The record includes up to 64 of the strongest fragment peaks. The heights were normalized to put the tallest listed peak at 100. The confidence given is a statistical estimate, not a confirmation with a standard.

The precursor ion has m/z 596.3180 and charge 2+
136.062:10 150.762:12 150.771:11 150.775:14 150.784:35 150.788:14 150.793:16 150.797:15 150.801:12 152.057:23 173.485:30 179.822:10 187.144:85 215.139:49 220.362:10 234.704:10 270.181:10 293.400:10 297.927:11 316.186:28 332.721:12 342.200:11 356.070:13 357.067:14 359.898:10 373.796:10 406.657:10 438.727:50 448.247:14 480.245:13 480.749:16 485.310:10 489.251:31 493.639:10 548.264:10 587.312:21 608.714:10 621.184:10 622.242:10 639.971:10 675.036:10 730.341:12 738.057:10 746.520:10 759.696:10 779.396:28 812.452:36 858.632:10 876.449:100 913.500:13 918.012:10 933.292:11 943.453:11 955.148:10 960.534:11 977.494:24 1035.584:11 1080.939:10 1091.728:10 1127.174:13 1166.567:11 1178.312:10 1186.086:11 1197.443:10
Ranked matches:
1. TLTPTEM[+15.9949]ALAK - highly likely
PTMs: oxidation on M7 | Formula: C51H90N12O18S | Calculated mass: 1190.6217 Da | Backbone bonds with an ion: 3 of 10 | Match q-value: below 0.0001 | Taxon: Chlamydomonas reinhardtii | Residues whose order the peaks leave open: T1-L2, T5-K11
Assignments:
779.40: y7
876.45: y8 +P
438.73: y8^2
977.49: y9 +T
489.25: y9^2
215.14: b2 +TL
316.19: b3 +T
485.31: y5-CH4SO
812.45: y8-CH4SO
913.50: y9-CH4SO
480.25: y9-H2O^2
187.14: a2
587.31: p-H2O^2

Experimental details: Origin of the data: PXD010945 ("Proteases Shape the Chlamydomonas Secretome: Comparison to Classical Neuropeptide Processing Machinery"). Species sampled: Chlamydomonas reinhardtii. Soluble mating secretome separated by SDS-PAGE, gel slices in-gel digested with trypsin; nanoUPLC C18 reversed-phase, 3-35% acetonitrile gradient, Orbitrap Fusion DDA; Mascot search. The sample: material: soluble secretome of mating gametes; extract: SDS-PAGE gel slice, tryptic digest. The protein sample was treated with trypsin for digestion. The measurements were made on Orbitrap Fusion.